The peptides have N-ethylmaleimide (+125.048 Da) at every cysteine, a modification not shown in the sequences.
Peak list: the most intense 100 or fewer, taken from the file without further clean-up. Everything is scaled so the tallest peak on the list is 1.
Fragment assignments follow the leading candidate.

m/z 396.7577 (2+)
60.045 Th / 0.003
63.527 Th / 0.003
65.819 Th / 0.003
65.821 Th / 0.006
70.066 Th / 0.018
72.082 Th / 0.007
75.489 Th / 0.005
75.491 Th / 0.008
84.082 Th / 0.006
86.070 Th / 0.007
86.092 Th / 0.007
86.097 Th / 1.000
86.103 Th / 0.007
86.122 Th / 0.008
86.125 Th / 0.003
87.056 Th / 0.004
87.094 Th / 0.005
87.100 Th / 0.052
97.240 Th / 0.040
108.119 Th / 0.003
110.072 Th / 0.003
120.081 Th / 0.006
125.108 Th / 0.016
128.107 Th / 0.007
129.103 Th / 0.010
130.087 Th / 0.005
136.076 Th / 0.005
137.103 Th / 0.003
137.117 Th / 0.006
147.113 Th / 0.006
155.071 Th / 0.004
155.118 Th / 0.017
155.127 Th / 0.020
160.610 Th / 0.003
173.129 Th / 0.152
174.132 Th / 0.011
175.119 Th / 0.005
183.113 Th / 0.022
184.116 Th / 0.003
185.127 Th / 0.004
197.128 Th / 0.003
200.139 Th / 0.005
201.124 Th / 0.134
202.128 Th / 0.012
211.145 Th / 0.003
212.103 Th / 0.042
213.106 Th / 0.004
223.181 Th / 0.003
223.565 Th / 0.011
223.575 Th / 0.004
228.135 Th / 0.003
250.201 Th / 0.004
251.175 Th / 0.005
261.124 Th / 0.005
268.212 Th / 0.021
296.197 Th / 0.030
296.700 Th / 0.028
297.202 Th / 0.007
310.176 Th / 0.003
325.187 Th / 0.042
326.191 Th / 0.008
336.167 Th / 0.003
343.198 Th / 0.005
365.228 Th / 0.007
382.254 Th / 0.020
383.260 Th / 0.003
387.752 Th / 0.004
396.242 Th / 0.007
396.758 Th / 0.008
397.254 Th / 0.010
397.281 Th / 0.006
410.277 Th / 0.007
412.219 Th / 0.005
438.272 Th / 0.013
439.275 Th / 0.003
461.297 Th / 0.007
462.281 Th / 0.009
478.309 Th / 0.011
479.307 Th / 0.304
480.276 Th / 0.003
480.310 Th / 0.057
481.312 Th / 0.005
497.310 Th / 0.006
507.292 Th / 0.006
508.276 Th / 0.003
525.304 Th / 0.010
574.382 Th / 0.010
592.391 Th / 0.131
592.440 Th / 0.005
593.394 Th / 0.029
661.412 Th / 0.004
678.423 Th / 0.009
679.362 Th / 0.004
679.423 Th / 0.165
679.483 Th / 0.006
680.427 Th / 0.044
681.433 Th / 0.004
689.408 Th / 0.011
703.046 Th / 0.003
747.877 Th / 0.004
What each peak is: 155.127 [y1 +K[Label:13C(6)15N(2)]], 268.212 [y2 +I], 382.254 [y3 +N], 479.307 [y4 +P], 592.391 [y5 +L], 679.423 [y6 +S], 201.124 [b2 +LS], 525.304 [b5 +LPN], 137.117 [y1-H2O], 250.201 [y2-H2O], 365.228 [y3-NH3], 461.297 [y4-H2O], 462.281 [y4-NH3], 661.412 [y6-H2O], 183.113 [b2-H2O], 296.197 [b3-H2O], 507.292 [b5-H2O], 508.276 [b5-NH3], 173.129 [a2], 497.310 [a5], 387.752 [precursor-H2O++], 396.758 [precursor++], 200.139 [int(NI-CO)], 211.145 [int(LP)], 212.103 [int(PN)], 228.135 [int(NI)], 325.187 [int(LPN)], 412.219 [int(SLPN)], 438.272 [int(LPNI)], 60.045 [immonium S], 70.066 [immonium P], 86.097 [immonium L/I], 87.056 [immonium N], 174.132 [a2 isotope], 184.116 [b2-H2O isotope], 202.128 [b2 isotope], 213.106 [int(PN) isotope], 297.202 [b3-H2O isotope], 326.191 [int(LPN) isotope], 383.260 [y3 isotope], 439.275 [int(LPNI) isotope], 480.310 [y4 isotope], 481.312 [y4 2nd isotope], 593.394 [y5 isotope], 680.427 [y6 isotope], 681.433 [y6 2nd isotope]
Assignment: LSLPNIK[Label:13C(6)15N(2)]
ID confidence: very strong
Chemical formula: C30[13C]6H65N7[15N]2O10
Theoretical neutral mass: 791.4996 Da
Precursor error: +1.5 ppm
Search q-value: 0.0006
Precursor neutral mass: 791.501 Da

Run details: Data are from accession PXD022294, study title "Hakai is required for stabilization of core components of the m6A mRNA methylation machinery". The biological source of the sample is Drosophila melanogaster. Recorded for this sample: strain: S2R+; material: cells; silac mix: Hakai knockdown (heavy) vs lacZ control knockdown (light), forward. Enzyme used for proteolysis: trypsin. Instrument: Q Exactive Plus (fragmentation by HCD).